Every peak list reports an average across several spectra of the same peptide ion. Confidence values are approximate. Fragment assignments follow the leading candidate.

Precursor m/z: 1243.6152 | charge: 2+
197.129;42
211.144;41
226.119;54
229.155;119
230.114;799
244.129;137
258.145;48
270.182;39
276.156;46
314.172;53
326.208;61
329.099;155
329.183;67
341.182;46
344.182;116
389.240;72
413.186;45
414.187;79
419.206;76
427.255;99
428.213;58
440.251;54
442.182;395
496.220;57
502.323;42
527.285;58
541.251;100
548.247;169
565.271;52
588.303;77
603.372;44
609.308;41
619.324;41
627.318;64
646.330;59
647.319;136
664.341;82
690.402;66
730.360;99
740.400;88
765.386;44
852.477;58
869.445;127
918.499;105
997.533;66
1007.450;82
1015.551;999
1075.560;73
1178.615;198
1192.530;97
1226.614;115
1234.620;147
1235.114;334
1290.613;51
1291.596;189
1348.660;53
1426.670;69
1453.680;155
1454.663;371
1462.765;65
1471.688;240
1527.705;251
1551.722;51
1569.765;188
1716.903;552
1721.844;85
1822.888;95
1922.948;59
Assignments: 276.16: y2; 389.24: y3; 502.32: y4; 603.37: y5; 690.40: y6; 918.50: y8; 1015.55: y9; 1178.62: y10; 1462.77: y13; 1721.84: y16; 1822.89: y17; 565.27: b5; 664.34: b6; 765.39: b7; 1471.69: b14; 258.15: y2-H2O; 997.53: y9-H2O; 419.21: b4-NH3; 646.33: b6-H2O; 647.32: b6-NH3; 1007.45: b10-NH3; 1192.53: b12-NH3; 1290.61: b13-H2O; 1291.60: b13-NH3; 1453.68: b14-H2O; 1454.66: b14-NH3; 1551.72: b15-NH3; 1234.62: precursor-H2O++; 1235.11: precursor-NH3++; 413.19: internal PPMS; 627.32: internal PPMSTL
Proposed peptide: QLGHEVTGSDANVYPPMSTLLEK
Confidence: 0.99
Modified residues: none
Molecular formula: C108H172N28O37S
Calculated mass: 2485.2159 Da
Matched intensity: 47%
Backbone bonds with an ion: 12 of 22
Stretches of unproven order: Q1-E5, G8-D10, A11-V13, P16-M17, E22-K23

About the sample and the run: In terms of species, the sample is from Escherichia coli. Method used for fragmentation: HCD.